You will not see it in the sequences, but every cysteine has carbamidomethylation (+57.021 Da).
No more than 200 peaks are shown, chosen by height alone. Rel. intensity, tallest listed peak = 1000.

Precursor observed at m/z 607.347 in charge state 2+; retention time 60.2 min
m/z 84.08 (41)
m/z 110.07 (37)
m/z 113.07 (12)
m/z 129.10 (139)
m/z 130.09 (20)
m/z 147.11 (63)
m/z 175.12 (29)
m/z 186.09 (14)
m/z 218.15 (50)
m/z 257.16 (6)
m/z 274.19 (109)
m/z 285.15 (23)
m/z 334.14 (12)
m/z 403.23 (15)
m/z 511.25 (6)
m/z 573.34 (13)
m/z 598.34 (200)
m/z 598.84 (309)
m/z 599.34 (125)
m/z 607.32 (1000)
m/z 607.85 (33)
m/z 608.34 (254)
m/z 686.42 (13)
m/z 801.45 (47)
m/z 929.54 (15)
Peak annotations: 147.11 is y1, 218.15 is y2, 403.23 is y4, 573.34 is y6, 686.42 is y7, 801.45 is y8, 929.54 is y9, 186.09 is b2, 285.15 is b3, 129.10 is y1-18, 130.09 is y1-17, 511.25 is b5-17, 257.16 is a3, 598.34 is prec-18^2+, 598.84 is prec-17^2+, 84.08 is Imm-K-17, 599.34 is prec-17^2+ 13C
Proposed peptides:
  QGVKDIAVNAAK, probability 99%
Share of listed intensity explained: 43%
Protein: 2-isopropylmalate synthase (leuA, Q88P28)
Organism: Pseudomonas putida
Precursor neutral mass: 1212.679 Da
Stretches of unproven order: Q1-G2, A7-V8, N9-A10

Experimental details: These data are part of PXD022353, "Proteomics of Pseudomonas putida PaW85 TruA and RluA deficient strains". Species of origin: Pseudomonas putida KT2440. Sample conditions: strain: PaW85 (KT2440 isogenic); material: whole cells; genotype: rluA deletion; medium: M9 glucose + casamino acids; time: mid-log phase. The proteins underwent trypsin digestion. MS instrument: LTQ Orbitrap XL.